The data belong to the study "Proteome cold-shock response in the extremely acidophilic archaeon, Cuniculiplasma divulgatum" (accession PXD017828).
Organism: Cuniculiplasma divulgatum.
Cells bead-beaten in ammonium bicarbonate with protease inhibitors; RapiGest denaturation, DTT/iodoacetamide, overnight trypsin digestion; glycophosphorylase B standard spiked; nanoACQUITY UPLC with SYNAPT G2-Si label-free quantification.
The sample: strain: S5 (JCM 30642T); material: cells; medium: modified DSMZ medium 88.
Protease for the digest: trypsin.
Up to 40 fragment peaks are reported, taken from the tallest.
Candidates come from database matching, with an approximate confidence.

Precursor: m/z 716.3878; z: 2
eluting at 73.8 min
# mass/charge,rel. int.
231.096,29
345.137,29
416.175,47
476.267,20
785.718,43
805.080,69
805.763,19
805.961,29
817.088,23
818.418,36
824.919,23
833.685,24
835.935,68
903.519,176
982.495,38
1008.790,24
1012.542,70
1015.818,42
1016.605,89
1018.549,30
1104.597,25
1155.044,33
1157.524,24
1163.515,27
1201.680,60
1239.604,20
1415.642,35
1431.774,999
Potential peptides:
  TENAISNLIESLK, high
Modified residues: none | Calculated mass: 1430.7617 Da | Precursor mass error: -0.4 ppm | Share of listed intensity explained: 21% | Bond coverage: 5 of 12 | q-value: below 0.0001 | Protein: TPR repeats containing protein (CPM_1099, A0A1N5USP2) | Taxon: Cuniculiplasma divulgatum | Order taken from the database: T1-E2, S6-I9, E10-K13
Ion assignments:
476.267: y4
903.519: y8
1016.605: y9
1201.680: y11
231.096: b2
345.137: b3
416.175: b4